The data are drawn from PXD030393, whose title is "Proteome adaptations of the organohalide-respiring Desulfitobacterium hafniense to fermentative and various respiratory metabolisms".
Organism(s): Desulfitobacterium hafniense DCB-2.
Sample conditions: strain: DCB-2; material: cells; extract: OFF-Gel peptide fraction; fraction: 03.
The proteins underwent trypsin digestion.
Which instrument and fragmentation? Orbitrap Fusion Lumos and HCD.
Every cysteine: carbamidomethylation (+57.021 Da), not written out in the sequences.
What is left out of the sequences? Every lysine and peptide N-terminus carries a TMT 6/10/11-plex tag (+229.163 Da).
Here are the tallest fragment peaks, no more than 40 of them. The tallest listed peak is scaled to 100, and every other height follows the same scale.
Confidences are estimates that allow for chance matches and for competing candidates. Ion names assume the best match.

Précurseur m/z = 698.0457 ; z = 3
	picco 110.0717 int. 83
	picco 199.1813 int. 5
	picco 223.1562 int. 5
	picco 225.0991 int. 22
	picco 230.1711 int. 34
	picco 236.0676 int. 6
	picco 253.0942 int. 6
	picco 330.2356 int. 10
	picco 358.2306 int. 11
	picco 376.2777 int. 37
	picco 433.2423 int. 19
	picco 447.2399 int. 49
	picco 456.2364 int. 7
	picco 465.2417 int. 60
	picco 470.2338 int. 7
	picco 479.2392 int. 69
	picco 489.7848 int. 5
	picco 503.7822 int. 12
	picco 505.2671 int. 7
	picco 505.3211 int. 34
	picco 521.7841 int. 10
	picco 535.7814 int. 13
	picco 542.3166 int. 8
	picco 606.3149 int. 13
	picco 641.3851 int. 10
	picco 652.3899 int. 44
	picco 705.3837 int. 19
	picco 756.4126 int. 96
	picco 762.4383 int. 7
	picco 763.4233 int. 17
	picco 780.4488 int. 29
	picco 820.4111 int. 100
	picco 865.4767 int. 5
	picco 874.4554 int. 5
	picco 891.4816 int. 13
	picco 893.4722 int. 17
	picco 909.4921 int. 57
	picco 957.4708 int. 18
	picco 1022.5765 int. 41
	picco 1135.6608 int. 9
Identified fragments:
376.2777: y1
505.3211: y2
652.3899: y3
780.4488: y4
909.4921: y5
1022.5765: y6
1135.6608: y7
358.2306: b1
505.2671: b2
606.3149: b3
705.3837: b4
820.4111: b5
957.4708: b6
479.2392: b6++
535.7814: b7++
762.4383: y4-H2O
763.4233: y4-NH3
891.4816: y5-H2O
542.3166: b3-CH4SO
641.3851: b4-CH4SO
756.4126: b5-CH4SO
893.4722: b6-CH4SO
470.2338: b6-H2O++
330.2356: a1
225.0991: int(DH-CO)
253.0942: int(DH)
110.0717: imm. H
230.1711: tag ion
Possible identities:
1. QM[Oxidation]TVDHLIEQFEK [confident, 99%]
Modifications: oxidation on M2 | Calculated mass: 2091.1076 Da | Error: +3.7 ppm | Cleavages seen: 12 of 12 | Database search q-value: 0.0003 | Order not shown by the fragments: none